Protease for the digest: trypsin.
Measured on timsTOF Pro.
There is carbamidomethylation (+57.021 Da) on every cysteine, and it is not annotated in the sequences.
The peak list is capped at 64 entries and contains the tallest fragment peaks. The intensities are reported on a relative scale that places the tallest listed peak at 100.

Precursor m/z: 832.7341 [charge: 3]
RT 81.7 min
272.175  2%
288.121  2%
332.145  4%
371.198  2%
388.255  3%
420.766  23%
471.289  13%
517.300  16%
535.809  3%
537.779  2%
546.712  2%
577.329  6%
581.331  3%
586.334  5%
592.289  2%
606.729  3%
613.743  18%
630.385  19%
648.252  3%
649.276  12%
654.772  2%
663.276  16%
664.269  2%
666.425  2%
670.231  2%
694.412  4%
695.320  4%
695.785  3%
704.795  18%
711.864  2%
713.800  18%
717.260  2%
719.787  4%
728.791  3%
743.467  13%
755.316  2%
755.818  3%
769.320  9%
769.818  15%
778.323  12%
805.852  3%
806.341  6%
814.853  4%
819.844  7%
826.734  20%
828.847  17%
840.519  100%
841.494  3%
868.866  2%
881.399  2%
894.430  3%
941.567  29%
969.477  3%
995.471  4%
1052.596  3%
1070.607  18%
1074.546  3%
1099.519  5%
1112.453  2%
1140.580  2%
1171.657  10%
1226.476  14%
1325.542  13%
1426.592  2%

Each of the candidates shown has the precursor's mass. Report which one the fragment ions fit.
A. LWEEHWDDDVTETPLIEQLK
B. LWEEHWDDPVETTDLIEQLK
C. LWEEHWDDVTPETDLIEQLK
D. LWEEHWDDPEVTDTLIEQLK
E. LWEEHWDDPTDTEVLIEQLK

The answer is A.

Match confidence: high
Annotated peaks: 388.26 y3+; 517.30 y4+; 630.39 y5+; 743.47 y6+; 840.52 y7+; 420.77 y7++; 941.57 y8+; 471.29 y8++; 1070.61 y9+; 535.81 y9++; 1171.66 y10+; 586.33 y10++; 695.32 b5+; 881.40 b6+; 1226.48 b9+; 613.74 b9++; 1325.54 b10+; 663.28 b10++; 1426.59 b11+; 713.80 b11++; 778.32 b12++; 828.85 b13++; 1052.60 y9-H2O+; 577.33 y10-H2O++; 704.80 b11-H2O++; 769.32 b12-H2O++; 819.84 b13-H2O++; 272.18 a2+; 826.73 precursor-H2O+++; 332.15 TET internal; 581.33 PLIEQ internal; 694.41 PLIEQL internal; 769.82 b12-H2O++ isotope